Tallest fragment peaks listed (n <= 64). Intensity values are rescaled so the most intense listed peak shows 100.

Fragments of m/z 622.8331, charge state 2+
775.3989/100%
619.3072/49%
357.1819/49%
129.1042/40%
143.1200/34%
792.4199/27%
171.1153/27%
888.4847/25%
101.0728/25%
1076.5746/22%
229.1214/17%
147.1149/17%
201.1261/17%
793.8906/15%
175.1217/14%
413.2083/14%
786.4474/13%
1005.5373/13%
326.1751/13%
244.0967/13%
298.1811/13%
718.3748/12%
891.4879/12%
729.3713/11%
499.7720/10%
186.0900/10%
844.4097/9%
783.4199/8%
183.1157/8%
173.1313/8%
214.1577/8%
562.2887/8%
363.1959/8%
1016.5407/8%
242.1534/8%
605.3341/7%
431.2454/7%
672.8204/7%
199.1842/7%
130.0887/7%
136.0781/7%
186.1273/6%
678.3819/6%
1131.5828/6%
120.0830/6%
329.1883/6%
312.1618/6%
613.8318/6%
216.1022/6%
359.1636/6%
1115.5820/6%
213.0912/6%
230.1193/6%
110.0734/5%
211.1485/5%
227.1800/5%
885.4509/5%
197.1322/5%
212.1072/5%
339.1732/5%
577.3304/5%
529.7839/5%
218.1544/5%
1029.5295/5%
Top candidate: IDQIGVGMQQR
Probability correct: 99%
Alternatives: -
Formula: C51H89N17O17S | Matched intensity: 42% | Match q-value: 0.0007 | Precursor neutral mass: 1243.652 Da
What each peak is:
Imm-Q 101.0728
y1 175.1217
a2 201.1261
b2 229.1214
a3 329.1883
b3-H2O 339.1732
b3 357.1819
y3 431.2454
y4 562.2887
precursor-H2O²⁺ 613.8318
y5 619.3072
y6 718.3748
y7 775.3989
y8 888.4847
y9 1016.5407
y10 1131.5828

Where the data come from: Protease for the digest: trypsin. Precursors were fragmented using HCD; instrument: Q Exactive HF-X.